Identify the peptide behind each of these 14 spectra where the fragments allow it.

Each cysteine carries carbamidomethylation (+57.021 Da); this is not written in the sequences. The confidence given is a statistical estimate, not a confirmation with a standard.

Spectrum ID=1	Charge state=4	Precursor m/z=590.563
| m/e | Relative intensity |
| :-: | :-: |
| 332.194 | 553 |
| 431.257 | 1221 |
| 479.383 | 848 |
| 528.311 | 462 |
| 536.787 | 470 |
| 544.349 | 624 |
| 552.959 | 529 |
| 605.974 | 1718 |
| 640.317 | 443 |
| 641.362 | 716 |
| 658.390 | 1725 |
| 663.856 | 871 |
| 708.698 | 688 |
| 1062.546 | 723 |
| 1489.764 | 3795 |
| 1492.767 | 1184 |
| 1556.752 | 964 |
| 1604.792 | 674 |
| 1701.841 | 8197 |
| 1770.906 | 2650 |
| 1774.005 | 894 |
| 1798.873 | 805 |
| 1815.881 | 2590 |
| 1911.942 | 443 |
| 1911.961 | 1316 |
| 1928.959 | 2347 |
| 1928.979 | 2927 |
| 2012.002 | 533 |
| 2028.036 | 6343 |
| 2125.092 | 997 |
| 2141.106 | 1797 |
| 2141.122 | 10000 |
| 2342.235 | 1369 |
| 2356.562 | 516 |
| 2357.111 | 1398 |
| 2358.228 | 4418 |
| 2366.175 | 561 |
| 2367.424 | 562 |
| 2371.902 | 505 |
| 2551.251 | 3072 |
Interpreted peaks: y10++ at 663.856; y11 +Y at 1489.764; y12 +D at 1604.792; y13 +P at 1701.841; y14 +N at 1815.881; y14+++ at 605.974; y15 +L at 1928.979; y16 +V at 2028.036; y17 +I at 2141.122; b3 +AFI at 332.194; b5 +VL at 544.349; b6 +N at 658.390; y14-NH3 at 1798.873; y15-NH3 at 1911.942; y17-NH3++ at 1062.546; b6-NH3 at 641.362
Potential peptides:
1. AFIVLNPDYK(hib)SHDQEQLKK: 30%
2. AFIVLNPDYKSHDQEQLK(hib)K: 10%
3. something else: 60%
The site of the modification is ambiguous.

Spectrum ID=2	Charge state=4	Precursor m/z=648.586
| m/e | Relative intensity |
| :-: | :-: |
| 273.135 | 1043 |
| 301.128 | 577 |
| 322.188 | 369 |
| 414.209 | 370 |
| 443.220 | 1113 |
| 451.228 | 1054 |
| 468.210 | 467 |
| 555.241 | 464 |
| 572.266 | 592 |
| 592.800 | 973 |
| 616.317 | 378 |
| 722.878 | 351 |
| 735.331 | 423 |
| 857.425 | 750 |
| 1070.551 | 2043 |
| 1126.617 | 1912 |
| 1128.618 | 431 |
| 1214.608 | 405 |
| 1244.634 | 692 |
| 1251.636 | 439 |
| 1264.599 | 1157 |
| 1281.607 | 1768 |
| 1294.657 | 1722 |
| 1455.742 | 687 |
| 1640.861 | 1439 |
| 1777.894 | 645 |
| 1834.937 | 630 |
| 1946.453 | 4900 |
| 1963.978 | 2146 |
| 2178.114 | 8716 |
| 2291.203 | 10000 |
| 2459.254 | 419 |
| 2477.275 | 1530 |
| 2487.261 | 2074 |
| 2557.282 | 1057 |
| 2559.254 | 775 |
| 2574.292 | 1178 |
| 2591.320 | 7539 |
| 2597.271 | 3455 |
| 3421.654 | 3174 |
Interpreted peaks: y13++ at 722.878; y15 +PV at 1640.861; y17 +GH at 1834.937; y18 +E at 1963.978; y19 +K(hib) at 2178.114; y20 +L at 2291.203; y21 +W at 2477.275; b2 +NW at 301.128; b3 +L at 414.209; y21-H2O at 2459.254; a2 at 273.135; parent at 2591.320
Potential peptides:
1. NWLK(hib)EGHPVTSEPSRPEPAVFK: 40%
2. something else: 60%

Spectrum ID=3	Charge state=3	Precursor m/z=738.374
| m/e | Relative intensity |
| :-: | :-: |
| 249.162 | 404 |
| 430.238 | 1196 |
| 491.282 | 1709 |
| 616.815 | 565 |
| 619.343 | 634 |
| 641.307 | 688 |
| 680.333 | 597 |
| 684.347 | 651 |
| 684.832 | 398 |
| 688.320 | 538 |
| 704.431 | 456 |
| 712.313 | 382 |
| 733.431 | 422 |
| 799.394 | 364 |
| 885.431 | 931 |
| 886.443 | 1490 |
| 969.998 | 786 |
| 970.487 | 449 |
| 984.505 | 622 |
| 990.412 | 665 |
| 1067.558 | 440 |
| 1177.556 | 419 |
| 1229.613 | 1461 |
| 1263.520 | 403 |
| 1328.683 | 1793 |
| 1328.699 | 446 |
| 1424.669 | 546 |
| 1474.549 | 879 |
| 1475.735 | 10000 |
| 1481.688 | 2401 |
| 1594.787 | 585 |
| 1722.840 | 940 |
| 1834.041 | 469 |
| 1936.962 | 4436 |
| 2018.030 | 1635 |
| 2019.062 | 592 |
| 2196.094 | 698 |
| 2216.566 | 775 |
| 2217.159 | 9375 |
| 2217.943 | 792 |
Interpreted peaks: y6 at 641.307; y8 +FP at 885.431; y9 +V at 984.505; y13 at 1424.669; y14 +G at 1481.688; y15 +L at 1594.787; y16 +Q at 1722.840; y17 +K(hib) at 1936.962; b3 +YIK(hib) at 491.282; b4 +Q at 619.343; b10 at 1229.613; b11 +V at 1328.683; b12 +F at 1475.735; a2 at 249.162
Potential peptides:
1. YIK(hib)QLGGGYYVFPGASHNR: 30%
2. something else: 70%

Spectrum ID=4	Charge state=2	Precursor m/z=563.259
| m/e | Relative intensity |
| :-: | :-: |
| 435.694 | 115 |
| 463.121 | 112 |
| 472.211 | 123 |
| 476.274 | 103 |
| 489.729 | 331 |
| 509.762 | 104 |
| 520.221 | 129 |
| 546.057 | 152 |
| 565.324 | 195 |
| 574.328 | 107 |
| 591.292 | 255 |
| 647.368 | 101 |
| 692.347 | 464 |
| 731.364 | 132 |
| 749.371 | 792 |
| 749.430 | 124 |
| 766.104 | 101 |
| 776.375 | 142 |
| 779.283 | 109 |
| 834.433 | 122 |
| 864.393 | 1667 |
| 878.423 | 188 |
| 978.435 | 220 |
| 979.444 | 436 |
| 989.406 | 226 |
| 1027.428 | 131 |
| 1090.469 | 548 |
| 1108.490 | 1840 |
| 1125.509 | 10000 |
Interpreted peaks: y3 +EK(lac)K at 476.274; y4 +D at 591.292; y5 +T at 692.347; y6 +G at 749.371; y7 +D at 864.393; y8 +N at 978.435; y8++ at 489.729; b7 at 779.283; y6-H2O at 731.364; parent at 1125.509
Potential peptides:
1. FNDGTDEK(lac)K: 85%
2. FNDGTDEKK(lac): 5%
The site of the modification is ambiguous.
Share of listed intensity explained: 74%; Protein match: ATP synthase F(1) complex subunit alpha, mitochondrial (Atp5f1a, Q03265); Protein positions: 232-240

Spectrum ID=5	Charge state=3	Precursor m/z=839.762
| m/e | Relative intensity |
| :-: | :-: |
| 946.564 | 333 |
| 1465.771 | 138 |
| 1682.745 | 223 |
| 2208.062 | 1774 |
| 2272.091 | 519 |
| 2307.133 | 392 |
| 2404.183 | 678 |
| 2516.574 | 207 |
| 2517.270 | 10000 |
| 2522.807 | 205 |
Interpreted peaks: y18 at 2208.062; y19 +V at 2307.133; y20 +P at 2404.183; b19 at 2272.091; parent at 2517.270
Potential peptides:
1. IPVPEDK(lac)YTALVDQEEKEDVK: 20%
2. IPVPEDKYTALVDQEEK(lac)EDVK: 15%
3. something else: 65%
The site of the modification is ambiguous.

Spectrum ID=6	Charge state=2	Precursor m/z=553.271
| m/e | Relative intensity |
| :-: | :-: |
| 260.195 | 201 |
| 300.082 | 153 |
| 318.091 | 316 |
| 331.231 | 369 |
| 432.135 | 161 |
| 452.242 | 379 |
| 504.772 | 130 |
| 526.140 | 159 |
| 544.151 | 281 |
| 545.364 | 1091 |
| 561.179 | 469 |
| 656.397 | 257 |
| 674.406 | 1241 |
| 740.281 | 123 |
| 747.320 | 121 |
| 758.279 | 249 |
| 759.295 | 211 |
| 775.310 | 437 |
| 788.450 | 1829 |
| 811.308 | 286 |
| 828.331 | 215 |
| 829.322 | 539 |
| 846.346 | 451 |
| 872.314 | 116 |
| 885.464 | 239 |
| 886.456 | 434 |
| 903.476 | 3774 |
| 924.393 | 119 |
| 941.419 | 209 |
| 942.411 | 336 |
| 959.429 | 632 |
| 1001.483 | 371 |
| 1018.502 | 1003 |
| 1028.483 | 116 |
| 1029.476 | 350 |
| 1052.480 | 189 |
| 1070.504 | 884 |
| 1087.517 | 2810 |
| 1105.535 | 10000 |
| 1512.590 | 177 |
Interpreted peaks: y2 +LK at 260.195; y3 +A at 331.231; y4 +K(hib) at 545.364; y5 +E at 674.406; y6 +N at 788.450; y7 +D at 903.476; y7++ at 452.242; y8 +D at 1018.502; b3 +SDD at 318.091; b4 +N at 432.135; b5 +E at 561.179; b6 +K(hib) at 775.310; b7 +A at 846.346; b8 +L at 959.429; y5-H2O at 656.397; y7-H2O at 885.464; y7-NH3 at 886.456; y8-NH3 at 1001.483; b3-H2O at 300.082; b5-NH3 at 544.151; b6-NH3 at 758.279; b7-H2O at 828.331; b7-NH3 at 829.322; b8-H2O at 941.419; b8-NH3 at 942.411; parent at 1105.535
Potential peptides:
1. SDDNEK(hib)ALK: 90%
Share of listed intensity explained: 82%; Protein match: Adenylate kinase 2, mitochondrial (Ak2, Q9WTP6); Protein positions: 176-184

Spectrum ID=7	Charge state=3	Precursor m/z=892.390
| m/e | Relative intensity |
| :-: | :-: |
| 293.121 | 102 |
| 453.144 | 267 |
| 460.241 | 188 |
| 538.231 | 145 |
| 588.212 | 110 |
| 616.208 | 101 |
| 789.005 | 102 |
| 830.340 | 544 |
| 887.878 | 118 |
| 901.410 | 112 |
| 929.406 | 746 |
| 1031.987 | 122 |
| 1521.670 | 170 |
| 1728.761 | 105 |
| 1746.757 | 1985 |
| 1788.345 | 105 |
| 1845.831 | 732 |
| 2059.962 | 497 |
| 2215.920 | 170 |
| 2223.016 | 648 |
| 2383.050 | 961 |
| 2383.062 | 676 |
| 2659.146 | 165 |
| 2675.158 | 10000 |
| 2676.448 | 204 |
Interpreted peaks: y4 at 460.241; y13 at 1746.757; y14 +V at 1845.831; y15 +K(hib) at 2059.962; y16 +Y at 2223.016; y17 +C at 2383.050; b3 +YEC at 453.144; b4 +Y at 616.208; b5 +K(hib) at 830.340; b6 +V at 929.406; b15 at 2215.920; y13-H2O at 1728.761; a4 at 588.212; a6 at 901.410; parent at 2675.158; internal CYK(hib) at 538.231
Potential peptides:
1. YECYK(hib)VPEWCLDYWHPSEK: 40%
2. something else: 60%

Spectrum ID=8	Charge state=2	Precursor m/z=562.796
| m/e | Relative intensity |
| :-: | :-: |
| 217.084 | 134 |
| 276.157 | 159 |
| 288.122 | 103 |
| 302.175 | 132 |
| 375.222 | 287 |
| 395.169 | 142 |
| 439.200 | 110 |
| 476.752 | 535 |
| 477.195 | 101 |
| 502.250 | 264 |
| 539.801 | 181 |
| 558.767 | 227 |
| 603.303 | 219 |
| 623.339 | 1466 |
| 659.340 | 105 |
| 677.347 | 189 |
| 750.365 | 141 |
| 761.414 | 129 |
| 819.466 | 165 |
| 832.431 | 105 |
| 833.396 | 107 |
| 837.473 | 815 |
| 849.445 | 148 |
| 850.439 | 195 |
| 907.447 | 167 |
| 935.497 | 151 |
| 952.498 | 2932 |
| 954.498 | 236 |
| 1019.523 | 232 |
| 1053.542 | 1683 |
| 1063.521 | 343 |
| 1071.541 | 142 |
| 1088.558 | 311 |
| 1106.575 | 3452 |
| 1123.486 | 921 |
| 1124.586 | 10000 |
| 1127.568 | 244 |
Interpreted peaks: y2 +EK at 276.157; y3 +V at 375.222; y5 +TF at 623.339; y6 +K(hib) at 837.473; y7 +D at 952.498; y7++ at 476.752; y8 +T at 1053.542; b3 +ATD at 288.122; b4 +K(hib) at 502.250; b5 +T at 603.303; b6 +F at 750.365; b7 +V at 849.445; y6-H2O at 819.466; parent at 1124.586
Potential peptides:
1. ATDK(hib)TFVEK: 90%
Share of listed intensity explained: 70%; Protein match: Myosin-10 (Myh10, Q61879); Protein positions: 544-552

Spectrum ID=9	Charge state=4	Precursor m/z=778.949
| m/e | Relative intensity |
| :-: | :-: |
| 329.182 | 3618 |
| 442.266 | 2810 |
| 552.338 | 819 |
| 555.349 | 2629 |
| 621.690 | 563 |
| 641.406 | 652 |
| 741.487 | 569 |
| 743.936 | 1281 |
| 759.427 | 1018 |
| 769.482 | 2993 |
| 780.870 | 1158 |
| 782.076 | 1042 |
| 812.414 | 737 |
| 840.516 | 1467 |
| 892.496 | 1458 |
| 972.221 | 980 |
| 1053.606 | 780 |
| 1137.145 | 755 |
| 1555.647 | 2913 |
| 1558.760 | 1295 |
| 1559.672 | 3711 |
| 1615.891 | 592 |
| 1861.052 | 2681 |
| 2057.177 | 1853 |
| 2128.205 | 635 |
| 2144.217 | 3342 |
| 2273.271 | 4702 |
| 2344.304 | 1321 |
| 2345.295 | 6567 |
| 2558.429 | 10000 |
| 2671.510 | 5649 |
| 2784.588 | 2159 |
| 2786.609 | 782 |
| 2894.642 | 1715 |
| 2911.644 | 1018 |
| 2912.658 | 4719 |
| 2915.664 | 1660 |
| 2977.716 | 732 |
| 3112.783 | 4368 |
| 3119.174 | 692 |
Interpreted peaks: y6 at 641.406; y13++ at 743.936; y16 +FVQ at 1861.052; y18 +PV at 2057.177; y19 +S at 2144.217; y20 +E at 2273.271; y20++ at 1137.145; y22 +K(hib)A at 2558.429; y23 +I at 2671.510; y24 +I at 2784.588; y25 +Q at 2912.658; b3 +SIQ at 329.182; b4 +I at 442.266; b5 +I at 555.349; b6 +K(hib) at 769.482; b7 +A at 840.516; b20 at 2344.304; y25-H2O at 2894.642; a6 at 741.487; parent at 3112.783
Potential peptides:
1. SIQIIK(hib)AESPVFVQTDKPIYKPGQIVK: 40%
2. something else: 60%

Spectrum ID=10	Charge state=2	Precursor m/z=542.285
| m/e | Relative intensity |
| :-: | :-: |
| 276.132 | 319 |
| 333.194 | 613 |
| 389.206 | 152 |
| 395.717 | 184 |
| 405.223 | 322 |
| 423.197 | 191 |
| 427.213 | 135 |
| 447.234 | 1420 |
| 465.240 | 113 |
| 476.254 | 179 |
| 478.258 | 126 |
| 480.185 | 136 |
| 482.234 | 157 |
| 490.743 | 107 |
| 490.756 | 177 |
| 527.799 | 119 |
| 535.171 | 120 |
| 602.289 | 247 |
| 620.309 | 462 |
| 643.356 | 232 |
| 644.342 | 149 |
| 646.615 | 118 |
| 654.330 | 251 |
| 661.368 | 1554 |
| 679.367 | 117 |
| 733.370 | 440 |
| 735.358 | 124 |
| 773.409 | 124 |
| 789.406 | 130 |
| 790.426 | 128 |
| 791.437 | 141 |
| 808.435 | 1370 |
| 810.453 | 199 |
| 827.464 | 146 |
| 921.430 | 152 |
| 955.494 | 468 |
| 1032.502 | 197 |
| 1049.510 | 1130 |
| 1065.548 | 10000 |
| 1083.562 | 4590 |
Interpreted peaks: y2 +WK at 333.194; y3 +N at 447.234; y4 +K(hib) at 661.368; y5 +F at 808.435; y6 +F at 955.494; y6++ at 478.258; b2 +QF at 276.132; b3 +F at 423.197; y4-H2O at 643.356; y4-NH3 at 644.342; b4-NH3 at 620.309; b5-H2O at 733.370; parent at 1083.562
Potential peptides:
1. QFFK(hib)NWK: 90%
Share of listed intensity explained: 44%; Protein match: Macrophage-capping protein (Capg, P24452); Protein positions: 346-352

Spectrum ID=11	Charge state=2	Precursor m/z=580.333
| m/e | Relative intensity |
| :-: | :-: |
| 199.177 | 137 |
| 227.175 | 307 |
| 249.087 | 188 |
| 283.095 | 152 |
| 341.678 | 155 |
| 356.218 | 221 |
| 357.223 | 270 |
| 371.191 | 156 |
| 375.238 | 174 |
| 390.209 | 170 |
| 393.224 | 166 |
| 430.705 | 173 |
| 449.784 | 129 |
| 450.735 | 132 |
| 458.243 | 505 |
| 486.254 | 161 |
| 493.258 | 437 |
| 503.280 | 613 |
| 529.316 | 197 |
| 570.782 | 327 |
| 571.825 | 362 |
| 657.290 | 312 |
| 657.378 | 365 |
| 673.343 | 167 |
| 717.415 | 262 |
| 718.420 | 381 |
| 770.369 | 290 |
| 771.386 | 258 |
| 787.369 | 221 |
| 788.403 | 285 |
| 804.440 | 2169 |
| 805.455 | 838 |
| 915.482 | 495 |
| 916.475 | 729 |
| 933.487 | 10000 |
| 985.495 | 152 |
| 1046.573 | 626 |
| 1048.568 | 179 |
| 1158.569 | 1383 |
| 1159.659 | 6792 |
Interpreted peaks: y4 at 503.280; y5 +K(hib) at 717.415; y6 +S at 804.440; y7 +E at 933.487; y8 +I at 1046.573; b2 +LI at 227.175; b3 +E at 356.218; b5 +SK(hib) at 657.378; b7++ +EN at 450.735; y4-NH3 at 486.254; y7-H2O at 915.482; y7-H2O++ at 458.243; a2 at 199.177; parent at 1159.659
Potential peptides:
1. LIESK(hib)ENLK: 90%
Share of listed intensity explained: 73%; Protein match: B-cell receptor-associated protein 29 (Bcap29, Q61334); Protein positions: 179-187

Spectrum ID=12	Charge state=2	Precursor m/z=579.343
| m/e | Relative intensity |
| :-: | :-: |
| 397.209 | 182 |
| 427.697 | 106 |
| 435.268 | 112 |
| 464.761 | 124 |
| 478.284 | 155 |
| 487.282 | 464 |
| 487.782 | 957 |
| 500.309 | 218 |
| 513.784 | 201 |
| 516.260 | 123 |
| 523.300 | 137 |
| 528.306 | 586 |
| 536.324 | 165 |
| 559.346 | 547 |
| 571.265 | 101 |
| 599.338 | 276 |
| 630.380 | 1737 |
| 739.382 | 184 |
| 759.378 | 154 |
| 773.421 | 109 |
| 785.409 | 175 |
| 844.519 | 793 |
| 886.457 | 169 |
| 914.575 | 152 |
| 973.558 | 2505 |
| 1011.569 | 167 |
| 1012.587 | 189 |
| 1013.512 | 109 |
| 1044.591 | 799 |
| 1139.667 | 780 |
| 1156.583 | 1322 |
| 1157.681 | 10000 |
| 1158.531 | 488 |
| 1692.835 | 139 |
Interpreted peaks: y5 at 559.346; y6 +A at 630.380; y7 +K(hib) at 844.519; y8 +E at 973.558; y8++ at 487.282; y9 +A at 1044.591; b4 at 528.306; b5 +A at 599.338; b7 +AD at 785.409; b9 +II at 1011.569; y8-H2O++ at 478.284; a4 at 500.309; parent at 1157.681
Potential peptides:
1. IAEK(hib)AADIIK: 90%
Share of listed intensity explained: 75%; Protein match: Choline dehydrogenase, mitochondrial (Chdh, Q8BJ64); Protein positions: 565-574

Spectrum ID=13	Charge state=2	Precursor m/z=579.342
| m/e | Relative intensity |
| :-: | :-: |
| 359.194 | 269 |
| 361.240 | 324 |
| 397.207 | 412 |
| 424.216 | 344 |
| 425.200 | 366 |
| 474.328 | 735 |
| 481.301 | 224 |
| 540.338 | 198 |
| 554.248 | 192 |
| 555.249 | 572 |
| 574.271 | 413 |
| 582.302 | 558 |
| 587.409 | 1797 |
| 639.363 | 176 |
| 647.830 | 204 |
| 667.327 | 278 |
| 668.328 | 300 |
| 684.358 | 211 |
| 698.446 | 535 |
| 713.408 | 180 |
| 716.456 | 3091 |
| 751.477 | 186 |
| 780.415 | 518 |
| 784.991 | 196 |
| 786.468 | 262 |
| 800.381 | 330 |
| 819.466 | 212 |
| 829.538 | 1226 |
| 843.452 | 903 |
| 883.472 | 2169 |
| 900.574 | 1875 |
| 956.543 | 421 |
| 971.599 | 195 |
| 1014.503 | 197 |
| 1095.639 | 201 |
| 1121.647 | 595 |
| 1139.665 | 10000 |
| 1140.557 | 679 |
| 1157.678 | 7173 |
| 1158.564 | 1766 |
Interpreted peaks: y2 +K(hib)K at 361.240; y3 +I at 474.328; y4 +L at 587.409; y5 +E at 716.456; y6 +L at 829.538; y7 +A at 900.574; b6 at 684.358; y5-H2O at 698.446; b4-H2O at 424.216; b4-NH3 at 425.200; b5-NH3 at 554.248; b6-NH3 at 667.327; b7-NH3 at 780.415; parent at 1157.678
Potential peptides:
1. QEALELIK(hib)K: 80%
2. QEALELIKK(hib): 5%
The site of the modification is ambiguous.
Protein match: Complement C3 (C3, P01027); Protein positions: 1043-1051

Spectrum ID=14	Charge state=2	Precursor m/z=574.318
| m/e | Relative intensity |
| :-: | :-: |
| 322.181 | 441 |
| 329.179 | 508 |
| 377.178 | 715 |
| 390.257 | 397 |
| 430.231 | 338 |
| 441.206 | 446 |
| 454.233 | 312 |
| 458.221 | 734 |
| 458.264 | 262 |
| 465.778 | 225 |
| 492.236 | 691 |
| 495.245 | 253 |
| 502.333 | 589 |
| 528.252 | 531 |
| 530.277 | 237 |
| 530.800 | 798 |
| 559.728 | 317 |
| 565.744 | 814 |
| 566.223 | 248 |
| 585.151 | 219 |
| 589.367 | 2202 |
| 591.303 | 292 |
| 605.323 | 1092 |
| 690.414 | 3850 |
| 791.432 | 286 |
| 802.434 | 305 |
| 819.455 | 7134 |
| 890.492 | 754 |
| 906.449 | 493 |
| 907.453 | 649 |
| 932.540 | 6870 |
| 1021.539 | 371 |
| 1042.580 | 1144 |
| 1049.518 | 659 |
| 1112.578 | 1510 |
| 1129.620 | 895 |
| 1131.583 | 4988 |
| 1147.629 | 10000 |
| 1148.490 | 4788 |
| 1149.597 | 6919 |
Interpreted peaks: y3 +LK(hib)R at 502.333; y4 +S at 589.367; y5 +T at 690.414; y6 +E at 819.455; y7 +L at 932.540; y8++ +Q at 530.800; b3 +SQL at 329.179; b4 +E at 458.221; y6-NH3 at 802.434; y7-NH3++ at 458.264; y8-H2O at 1042.580; a4 at 430.231; parent at 1147.629
Potential peptides:
1. SQLETSLK(hib)R: 85%
2. something else: 15%
Share of listed intensity explained: 54%; Protein match: Aflatoxin B1 aldehyde reductase member 2 (Akr7a2, Q8CG76); Protein positions: 129-137

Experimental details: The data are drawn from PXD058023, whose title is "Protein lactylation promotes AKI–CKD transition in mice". The sample derives from Mus musculus. The proteins were cleaved with trypsin. Instrument used: timsTOF Pro. Processing: isotope clusters collapsed and converted to charge 1; other peaks left as measured.